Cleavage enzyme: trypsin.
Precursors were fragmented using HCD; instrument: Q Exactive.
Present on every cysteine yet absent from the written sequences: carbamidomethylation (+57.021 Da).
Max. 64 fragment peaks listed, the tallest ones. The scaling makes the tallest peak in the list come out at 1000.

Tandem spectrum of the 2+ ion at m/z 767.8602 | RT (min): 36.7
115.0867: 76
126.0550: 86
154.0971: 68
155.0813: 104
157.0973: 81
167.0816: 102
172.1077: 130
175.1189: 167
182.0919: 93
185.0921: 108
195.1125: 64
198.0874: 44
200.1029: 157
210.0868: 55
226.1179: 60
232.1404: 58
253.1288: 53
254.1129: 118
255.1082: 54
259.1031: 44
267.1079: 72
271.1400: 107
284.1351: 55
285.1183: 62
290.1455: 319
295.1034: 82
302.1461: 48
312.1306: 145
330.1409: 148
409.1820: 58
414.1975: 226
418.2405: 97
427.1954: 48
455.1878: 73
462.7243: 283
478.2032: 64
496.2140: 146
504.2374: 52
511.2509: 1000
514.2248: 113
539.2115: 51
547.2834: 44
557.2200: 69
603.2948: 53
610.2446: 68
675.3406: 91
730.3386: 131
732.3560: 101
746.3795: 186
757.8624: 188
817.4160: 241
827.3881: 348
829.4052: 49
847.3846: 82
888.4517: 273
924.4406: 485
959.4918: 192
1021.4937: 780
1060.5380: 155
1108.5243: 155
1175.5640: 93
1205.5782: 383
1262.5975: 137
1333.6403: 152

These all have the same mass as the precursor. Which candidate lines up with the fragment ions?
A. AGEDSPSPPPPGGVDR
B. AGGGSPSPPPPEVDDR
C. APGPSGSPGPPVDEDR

Choice B, AGGGSPSPPPPEVDDR. Looking at matched b and y ions, we get 4 for A, 15 for B and 6 for C.

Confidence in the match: secure
What each peak is:
511.2509 → y9^2
1021.4937 → y9
924.4406 → y8
1205.5782 → y11
827.3881 → y7
290.1455 → y2
462.7243 → y8^2
175.1189 → y1
1108.5243 → y10
330.1409 → b5
496.2140 → b7-18
312.1306 → b5-18
730.3386 → y6
514.2248 → b7
185.0921 → internal-SP
167.0816 → internal-SP-18
157.0973 → internal-SP-28
195.1125 → internal-PP
409.1820 → b6-18
603.2948 → y11^2
504.2374 → y4
302.1461 → a5
427.1954 → b6
259.1031 → internal-GGGS
Apparently also in the isolation window: QAASDTAAAAQESVGR, charge 2, m/z 766.87; its peaks: b2 200.1029, y2 232.1404, b3 271.1400, y4 418.2405, y5 547.2834, y6 675.3406, y7 746.3795, y8 817.4160, y9 888.4517, y10 959.4918, y11 1060.5380, y12 1175.5640, y13 1262.5975, y14 1333.6403